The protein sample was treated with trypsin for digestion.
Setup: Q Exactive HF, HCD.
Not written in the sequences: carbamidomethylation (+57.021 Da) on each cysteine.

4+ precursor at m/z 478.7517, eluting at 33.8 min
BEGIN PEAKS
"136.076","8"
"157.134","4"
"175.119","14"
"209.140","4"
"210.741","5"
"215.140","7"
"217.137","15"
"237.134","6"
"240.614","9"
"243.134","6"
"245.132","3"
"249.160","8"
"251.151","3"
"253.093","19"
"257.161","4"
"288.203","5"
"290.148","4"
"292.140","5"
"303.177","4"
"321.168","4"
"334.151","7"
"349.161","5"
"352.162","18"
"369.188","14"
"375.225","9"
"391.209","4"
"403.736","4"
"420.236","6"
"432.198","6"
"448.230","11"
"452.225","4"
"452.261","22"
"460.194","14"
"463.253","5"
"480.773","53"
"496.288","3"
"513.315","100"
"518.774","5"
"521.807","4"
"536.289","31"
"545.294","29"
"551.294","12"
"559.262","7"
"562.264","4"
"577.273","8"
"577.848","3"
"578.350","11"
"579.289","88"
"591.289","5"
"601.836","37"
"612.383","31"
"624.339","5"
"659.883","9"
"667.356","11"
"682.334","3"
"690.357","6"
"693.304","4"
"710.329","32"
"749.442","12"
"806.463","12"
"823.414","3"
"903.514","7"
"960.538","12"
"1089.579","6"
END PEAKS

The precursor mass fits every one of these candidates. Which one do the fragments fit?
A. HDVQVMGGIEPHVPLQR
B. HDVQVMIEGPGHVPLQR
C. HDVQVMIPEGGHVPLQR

B fits best. Compare the matched b and y ions: 15 for A, 24 for B and 20 for C.

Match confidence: 99%
Peak labels: y1 at 175.119 | y2 at 303.177 | y4 at 513.315 | y4^2+ at 257.161 | y5 at 612.383 | y6 at 749.442 | y6^2+ at 375.225 | y7 at 806.463 | y7^2+ at 403.736 | y8 at 903.514 | y8^2+ at 452.261 | y9 at 960.538 | y9^2+ at 480.773 | y10 at 1089.579 | y10^2+ at 545.294 | y11^2+ at 601.836 | y12^2+ at 667.356 | b2 at 253.093 | b3 at 352.162 | b4^2+ at 240.614 | b5 at 579.289 | b5^2+ at 290.148 | b6 at 710.329 | b7 at 823.414 | y4-NH3 at 496.288 | y10-H2O^2+ at 536.289 | b3-H2O at 334.151 | b5-NH3 at 562.264 | b6-NH3 at 693.304 | a5 at 551.294 | a6 at 682.334 | int HV-CO at 209.140 | int IE-CO at 215.140 | int MI-CO at 217.137 | int HV at 237.134 | int IE at 243.134 | int MI at 245.132 | int PGH at 292.140 | int GPGH at 349.161 | int PGHV at 391.209